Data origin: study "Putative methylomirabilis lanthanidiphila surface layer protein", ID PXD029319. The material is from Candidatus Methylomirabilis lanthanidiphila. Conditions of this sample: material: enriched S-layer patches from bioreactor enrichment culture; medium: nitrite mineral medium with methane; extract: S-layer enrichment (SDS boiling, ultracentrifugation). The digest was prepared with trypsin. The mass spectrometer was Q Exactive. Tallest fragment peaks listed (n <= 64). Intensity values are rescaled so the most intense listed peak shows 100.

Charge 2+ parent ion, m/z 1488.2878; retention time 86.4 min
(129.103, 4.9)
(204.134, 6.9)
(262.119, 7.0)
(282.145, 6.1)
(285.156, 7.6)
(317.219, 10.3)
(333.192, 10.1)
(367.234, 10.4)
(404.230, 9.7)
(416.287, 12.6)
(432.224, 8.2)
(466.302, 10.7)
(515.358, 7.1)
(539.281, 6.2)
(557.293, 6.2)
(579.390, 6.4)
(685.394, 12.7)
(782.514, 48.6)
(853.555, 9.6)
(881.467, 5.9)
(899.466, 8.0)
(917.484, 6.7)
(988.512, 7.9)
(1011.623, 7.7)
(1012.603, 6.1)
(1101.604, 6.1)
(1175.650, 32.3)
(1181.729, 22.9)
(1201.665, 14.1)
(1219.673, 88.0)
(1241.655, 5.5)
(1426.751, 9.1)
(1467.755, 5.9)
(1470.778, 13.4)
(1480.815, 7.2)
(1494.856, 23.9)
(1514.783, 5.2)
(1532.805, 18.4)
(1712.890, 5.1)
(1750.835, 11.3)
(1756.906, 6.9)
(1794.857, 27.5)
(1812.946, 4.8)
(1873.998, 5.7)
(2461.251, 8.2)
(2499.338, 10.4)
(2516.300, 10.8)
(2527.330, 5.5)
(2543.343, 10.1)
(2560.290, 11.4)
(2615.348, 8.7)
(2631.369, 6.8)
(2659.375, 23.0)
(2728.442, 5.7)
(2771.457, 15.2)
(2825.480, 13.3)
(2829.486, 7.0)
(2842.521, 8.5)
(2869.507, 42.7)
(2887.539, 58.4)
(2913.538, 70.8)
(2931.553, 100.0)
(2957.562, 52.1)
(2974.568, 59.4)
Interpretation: FGGVAPTTSVALGTALPTDGIGTAPGLVVIGK and a calcium ion in place of two protons (+37.947 Da), position not fixed by the fragments - fairly confident
From protein: IPTL-CTERM protein sorting domain-containing protein (MELA_00855, A0A564ZIL9)
Protein positions: 174-205
Organism: Candidatus Methylomirabilis
Neutral mass: 2974.561 Da
Ion assignments:
y1-H2O: 129.103
y2: 204.134
b3: 262.119
int GGVA: 285.156
y3: 317.219
int PGLV: 367.234
a5: 404.230
y4: 416.287
b5: 432.224
int PGLVV: 466.302
y5: 515.358
int PTTSVA: 557.293
int PGLVVI: 579.390
y8: 782.514
y9: 853.555
b10-H2O: 899.466
b10: 917.484
b11: 988.512
y11: 1011.623
b12: 1101.604
y13: 1181.729
b14-H2O: 1241.655
y16-H2O: 1514.783
y16: 1532.805
b19: 1794.857
b27: 2461.251
y27-NH3: 2527.330
b28: 2560.290
a29: 2631.369
b29: 2659.375
y30: 2771.457
b31: 2829.486